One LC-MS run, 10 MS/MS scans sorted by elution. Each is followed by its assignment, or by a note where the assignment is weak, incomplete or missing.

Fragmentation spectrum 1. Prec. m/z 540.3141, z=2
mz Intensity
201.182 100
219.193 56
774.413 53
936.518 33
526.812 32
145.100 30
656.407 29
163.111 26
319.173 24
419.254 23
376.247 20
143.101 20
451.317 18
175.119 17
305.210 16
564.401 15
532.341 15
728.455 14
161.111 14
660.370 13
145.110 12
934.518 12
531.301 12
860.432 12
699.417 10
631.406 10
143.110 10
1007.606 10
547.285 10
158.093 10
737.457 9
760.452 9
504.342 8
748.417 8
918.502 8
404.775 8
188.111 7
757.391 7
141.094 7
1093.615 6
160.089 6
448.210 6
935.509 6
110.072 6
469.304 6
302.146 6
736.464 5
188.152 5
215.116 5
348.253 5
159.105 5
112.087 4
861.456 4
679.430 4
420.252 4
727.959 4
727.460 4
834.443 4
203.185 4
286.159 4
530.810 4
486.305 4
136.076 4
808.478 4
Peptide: [+304.2054]-NLVESGR selected as M+1
Confidence: very likely
Theoretical neutral mass: 1077.6085 Da; Bonds covered: 5 of 6; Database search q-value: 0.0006
Assigned peaks:
immonium R-NH3: 112.087
y1-NH3+: 158.093
y1+: 175.119
y2-NH3+: 215.116
y3-NH3+: 302.146
y3+: 319.173
b1+: 419.254
a2+: 504.342
p-H2O++: 530.810
p-NH3++: 531.301
b2+: 532.341
y5+: 547.285
b3+: 631.406
y6+: 660.370
b4+: 760.452

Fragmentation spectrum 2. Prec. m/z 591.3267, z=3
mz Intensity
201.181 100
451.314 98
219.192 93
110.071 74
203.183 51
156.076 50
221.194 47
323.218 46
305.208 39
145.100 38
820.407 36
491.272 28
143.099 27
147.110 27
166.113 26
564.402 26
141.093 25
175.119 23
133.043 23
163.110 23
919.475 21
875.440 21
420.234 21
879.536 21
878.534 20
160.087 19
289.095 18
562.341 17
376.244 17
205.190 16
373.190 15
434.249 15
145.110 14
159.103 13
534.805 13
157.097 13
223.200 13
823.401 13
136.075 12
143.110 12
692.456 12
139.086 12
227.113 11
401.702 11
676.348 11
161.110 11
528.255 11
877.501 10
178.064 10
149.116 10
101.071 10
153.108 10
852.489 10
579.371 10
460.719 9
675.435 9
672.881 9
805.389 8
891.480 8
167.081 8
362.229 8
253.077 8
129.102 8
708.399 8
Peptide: [+304.2054]-GEGQSGVC[+57.0215]QIK[+304.2054] selected as M+1
Confidence: near certain
Theoretical neutral mass: 1769.9555 Da; Bonds covered: 8 of 10; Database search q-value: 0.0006; Protein's organism: Penaeus vannamei
Assigned peaks:
immonium Q: 101.071
immonium C(cam): 133.043
intact tag: 305.208
b1+: 362.229
y1+: 451.314
b2+: 491.272
y2+: 564.402
y3-NH3+: 675.435
b4+: 676.348
y3+: 692.456
b6+: 820.407
y4+: 852.489
a7+: 891.480
b7+: 919.475

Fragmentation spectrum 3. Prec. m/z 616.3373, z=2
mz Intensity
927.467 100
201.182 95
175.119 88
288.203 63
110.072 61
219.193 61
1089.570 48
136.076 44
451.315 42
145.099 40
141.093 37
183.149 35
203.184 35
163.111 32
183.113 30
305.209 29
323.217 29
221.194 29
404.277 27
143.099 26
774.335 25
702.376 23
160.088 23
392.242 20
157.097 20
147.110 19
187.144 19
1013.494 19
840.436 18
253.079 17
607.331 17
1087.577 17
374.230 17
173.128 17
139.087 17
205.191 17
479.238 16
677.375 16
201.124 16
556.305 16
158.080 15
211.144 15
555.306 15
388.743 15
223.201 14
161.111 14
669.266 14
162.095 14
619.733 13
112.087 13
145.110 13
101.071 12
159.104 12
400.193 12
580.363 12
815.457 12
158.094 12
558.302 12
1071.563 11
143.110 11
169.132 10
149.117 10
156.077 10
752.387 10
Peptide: [+304.2054]-SYFLNQR
Confidence: near certain
Theoretical neutral mass: 1230.6664 Da; Precursor error: -5.1 ppm; Bonds covered: 5 of 6; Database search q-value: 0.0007; Protein's organism: Penaeus vannamei; Specificity: one end was not made by the enzyme
Assigned peaks:
immonium Q: 101.071
immonium R-NH3: 112.087
immonium Y: 136.076
y1-NH3+: 158.094
y1+: 175.119
b1+: 392.242
y3-NH3+: 400.193
b2+: 555.306
p-H2O++: 607.331
y5+: 677.375
b3+: 702.376
b4+: 815.457
y6+: 840.436

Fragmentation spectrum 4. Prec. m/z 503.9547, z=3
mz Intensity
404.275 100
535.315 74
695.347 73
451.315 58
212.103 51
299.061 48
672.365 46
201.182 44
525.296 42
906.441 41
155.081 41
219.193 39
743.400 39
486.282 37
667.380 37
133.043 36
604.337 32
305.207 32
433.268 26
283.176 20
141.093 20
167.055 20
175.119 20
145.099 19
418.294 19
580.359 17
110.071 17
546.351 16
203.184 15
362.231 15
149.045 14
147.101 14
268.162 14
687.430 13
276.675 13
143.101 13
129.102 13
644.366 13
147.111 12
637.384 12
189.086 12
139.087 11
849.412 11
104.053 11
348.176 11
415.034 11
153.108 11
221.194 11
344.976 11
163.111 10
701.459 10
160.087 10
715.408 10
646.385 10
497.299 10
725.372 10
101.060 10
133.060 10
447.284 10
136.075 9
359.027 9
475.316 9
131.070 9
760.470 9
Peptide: [+304.2054]-GYFAVSEK[+304.2054] selected as M+1
Confidence: near certain
Theoretical neutral mass: 1507.8496 Da; Bonds covered: 6 of 7; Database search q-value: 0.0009; Protein's organism: Penaeus vannamei
Assigned peaks:
immonium Y: 136.075
b1+: 362.231
y1+: 451.315
a2+: 497.299
b2+: 525.296
y2+: 580.359
a3+: 644.366
b3+: 672.365
a4+: 715.408
b4+: 743.400

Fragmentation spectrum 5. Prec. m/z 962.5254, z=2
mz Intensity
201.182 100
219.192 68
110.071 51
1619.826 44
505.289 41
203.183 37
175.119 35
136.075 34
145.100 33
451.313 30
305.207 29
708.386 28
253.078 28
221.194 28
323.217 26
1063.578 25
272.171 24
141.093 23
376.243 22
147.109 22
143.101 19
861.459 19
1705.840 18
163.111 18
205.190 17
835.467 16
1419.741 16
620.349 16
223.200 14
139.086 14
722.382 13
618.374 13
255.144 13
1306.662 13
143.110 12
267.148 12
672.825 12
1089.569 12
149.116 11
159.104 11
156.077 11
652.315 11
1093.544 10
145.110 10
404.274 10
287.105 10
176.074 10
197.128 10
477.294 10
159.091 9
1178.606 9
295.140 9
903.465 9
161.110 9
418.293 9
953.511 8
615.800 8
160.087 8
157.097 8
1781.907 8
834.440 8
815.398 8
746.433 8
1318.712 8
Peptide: [+304.2054]-QEIADVEISTYVPR
Confidence: likely
Assigned peaks:
immonium Y: 136.075
y1+: 175.119
y2-NH3+: 255.144
y2+: 272.171
y6+: 722.382
b4+: 746.433
y7+: 835.467
b5+: 861.459
p-H2O++: 953.511
y9+: 1063.578
b7+: 1089.569
y10+: 1178.606

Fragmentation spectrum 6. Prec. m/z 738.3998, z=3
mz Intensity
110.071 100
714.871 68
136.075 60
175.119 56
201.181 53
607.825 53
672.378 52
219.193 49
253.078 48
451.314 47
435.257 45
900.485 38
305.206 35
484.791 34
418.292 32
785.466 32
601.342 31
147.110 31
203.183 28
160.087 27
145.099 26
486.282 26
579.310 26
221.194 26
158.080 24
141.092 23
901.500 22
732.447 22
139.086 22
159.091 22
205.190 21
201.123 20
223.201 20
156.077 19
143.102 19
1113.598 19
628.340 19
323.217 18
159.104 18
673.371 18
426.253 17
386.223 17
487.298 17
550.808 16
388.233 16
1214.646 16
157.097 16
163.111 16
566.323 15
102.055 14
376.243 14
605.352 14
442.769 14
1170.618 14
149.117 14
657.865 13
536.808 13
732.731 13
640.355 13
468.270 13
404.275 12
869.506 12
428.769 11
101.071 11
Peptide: [+304.2054]-RFYISEGGVDIANVVNR
Confidence: near certain
Theoretical neutral mass: 2212.1907 Da; Precursor error: -5.9 ppm; Bonds covered: 13 of 16; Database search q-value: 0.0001; Protein's organism: Penaeus vannamei; Specificity: one end was not made by the enzyme
Assigned peaks:
immonium E: 102.055
immonium Y: 136.075
y1+: 175.119
b3++: 386.223
y3+: 388.233
b4++: 442.769
b5++: 486.282
y4+: 487.298
b6++: 550.808
b7++: 579.310
y5+: 601.342
b8++: 607.825
y6+: 672.378
b10++: 714.871
p-NH3+++: 732.731
y7+: 785.466
y8+: 900.485
y11+: 1113.598
b8+: 1214.646

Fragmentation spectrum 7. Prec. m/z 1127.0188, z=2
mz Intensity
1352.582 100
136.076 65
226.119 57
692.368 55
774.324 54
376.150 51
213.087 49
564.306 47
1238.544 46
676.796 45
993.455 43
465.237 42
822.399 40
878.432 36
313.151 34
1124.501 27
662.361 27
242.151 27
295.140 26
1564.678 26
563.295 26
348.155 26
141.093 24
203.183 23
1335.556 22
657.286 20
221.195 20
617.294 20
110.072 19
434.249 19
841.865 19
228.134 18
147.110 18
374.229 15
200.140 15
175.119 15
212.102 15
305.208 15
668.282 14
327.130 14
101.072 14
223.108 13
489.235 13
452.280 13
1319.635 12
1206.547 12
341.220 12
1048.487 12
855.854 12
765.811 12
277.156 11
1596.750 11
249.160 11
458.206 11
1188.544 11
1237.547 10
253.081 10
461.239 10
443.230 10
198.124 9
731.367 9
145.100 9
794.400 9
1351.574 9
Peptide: [+304.2054]-EEVC[+57.0215]PEGTLYNPQSYY
Confidence: near certain
Theoretical neutral mass: 2252.0250 Da; Precursor error: -0.9 ppm; Bonds covered: 8 of 15; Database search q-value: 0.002; Specificity: one end was not made by the enzyme
Assigned peaks:
immonium Q: 101.072
immonium Y: 136.076
y2-H2O+: 327.130
b1+: 434.249
b2+: 563.295
y5+: 657.286
b3+: 662.361
a4+: 794.400
b4+: 822.399
b6+: 1048.487
b8-H2O+: 1188.544
b8+: 1206.547
b9+: 1319.635
b11+: 1596.750

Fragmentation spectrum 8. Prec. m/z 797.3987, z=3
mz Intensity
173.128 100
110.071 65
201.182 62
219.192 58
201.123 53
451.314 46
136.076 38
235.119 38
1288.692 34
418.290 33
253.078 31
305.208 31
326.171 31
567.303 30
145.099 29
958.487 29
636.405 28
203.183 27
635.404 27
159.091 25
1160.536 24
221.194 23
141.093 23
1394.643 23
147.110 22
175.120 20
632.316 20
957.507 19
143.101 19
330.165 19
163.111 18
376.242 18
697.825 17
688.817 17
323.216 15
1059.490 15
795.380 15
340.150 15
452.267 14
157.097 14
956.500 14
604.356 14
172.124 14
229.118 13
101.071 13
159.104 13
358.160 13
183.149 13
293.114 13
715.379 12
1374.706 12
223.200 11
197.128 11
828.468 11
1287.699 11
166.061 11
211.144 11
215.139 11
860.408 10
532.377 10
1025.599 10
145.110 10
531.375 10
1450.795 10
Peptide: TVELDLPLDPHTTYYPTC[+57.0215]VR
Confidence: very likely
Theoretical neutral mass: 2389.1624 Da; Precursor error: +5.0 ppm; Bonds covered: 9 of 19; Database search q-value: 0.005; Protein's organism: Penaeus vannamei
Assigned peaks:
immonium H: 110.071
immonium Y: 136.076
a2+: 173.128
y1+: 175.120
b2+: 201.123
int DLP: 326.171
b3+: 330.165
int ELD-H2O: 340.150
int ELD: 358.160
y5+: 632.316
y11-H2O++: 688.817
y11++: 697.825
y6+: 795.380
y14++: 860.408
y8+: 1059.490
y9+: 1160.536
y11+: 1394.643

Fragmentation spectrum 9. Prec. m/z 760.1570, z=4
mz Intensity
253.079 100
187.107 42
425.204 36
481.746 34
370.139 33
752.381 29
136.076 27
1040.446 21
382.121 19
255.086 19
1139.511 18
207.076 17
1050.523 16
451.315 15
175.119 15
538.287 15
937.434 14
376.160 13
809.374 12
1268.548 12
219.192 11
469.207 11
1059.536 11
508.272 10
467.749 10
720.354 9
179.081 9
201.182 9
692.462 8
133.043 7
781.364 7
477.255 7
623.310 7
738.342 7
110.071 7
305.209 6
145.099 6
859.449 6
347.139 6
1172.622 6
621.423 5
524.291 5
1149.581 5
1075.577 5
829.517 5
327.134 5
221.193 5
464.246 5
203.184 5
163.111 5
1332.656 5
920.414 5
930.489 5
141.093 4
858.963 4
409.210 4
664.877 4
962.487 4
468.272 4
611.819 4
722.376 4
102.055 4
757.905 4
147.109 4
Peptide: [+304.2054]-YHEDLLFVTTAN[+0.9840]GIEEAHALGK[+304.2054]
Confidence: very likely
Theoretical neutral mass: 3036.6018 Da; Precursor error: -0.9 ppm; Bonds covered: 12 of 21; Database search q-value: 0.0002; Protein's organism: Penaeus vannamei
Assigned peaks:
immonium E: 102.055
immonium H: 110.071
immonium Y: 136.076
intact tag: 305.209
b4++: 425.204
y1+: 451.315
b1+: 468.272
b5++: 481.746
b6++: 538.287
b7++: 611.819
y3+: 621.423
y10++: 664.877
y4+: 692.462
y12++: 757.905
y5+: 829.517
y14++: 858.963
b5+: 962.487
b6+: 1075.577

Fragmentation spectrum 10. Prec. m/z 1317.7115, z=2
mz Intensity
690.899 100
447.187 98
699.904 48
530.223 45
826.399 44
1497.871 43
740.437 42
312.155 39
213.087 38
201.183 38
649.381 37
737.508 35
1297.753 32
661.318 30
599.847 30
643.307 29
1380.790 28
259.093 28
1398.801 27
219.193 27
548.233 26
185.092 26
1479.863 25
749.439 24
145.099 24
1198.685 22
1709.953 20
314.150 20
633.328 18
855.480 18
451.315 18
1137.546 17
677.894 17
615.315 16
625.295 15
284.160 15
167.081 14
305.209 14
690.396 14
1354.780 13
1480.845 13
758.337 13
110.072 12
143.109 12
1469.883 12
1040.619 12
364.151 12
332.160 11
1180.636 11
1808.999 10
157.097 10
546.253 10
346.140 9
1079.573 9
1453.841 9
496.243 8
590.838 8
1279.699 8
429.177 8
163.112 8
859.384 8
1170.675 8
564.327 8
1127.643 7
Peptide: [+304.2054]-K[+304.2054]SSESAVTVPDVPSFDTLF
Confidence: near certain
Theoretical neutral mass: 2633.4050 Da; Precursor error: +1.3 ppm; Bonds covered: 9 of 18; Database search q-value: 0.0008; Specificity: one end was not made by the enzyme
Assigned peaks:
int VPS: 284.160
int VPD: 312.155
int PSF-H2O: 314.150
int PSF: 332.160
int FDT-H2O: 346.140
int FDT: 364.151
int PSFD: 447.187
int PDVPS: 496.243
int PSFDT: 548.233
int PDVPSF: 643.307
int PSFDTL: 661.318
b1+: 737.508
b9-H2O++: 740.437
b9++: 749.439
y7+: 826.399
b11++: 855.480
b4+: 1040.619
b5+: 1127.643
y10+: 1137.546
b6+: 1198.685
b7+: 1297.753
b8-H2O+: 1380.790
b8+: 1398.801
a9+: 1469.883
b9-H2O+: 1479.863
b9-NH3+: 1480.845
b9+: 1497.871
b11+: 1709.953

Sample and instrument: The sample derives from Penaeus vannamei. Recorded for this sample: material: hepatopancreas; treatment: white spot syndrome virus infection; time: 12 h post infection. Enzymatic digestion was performed using trypsin. Instrument = Q Exactive HF.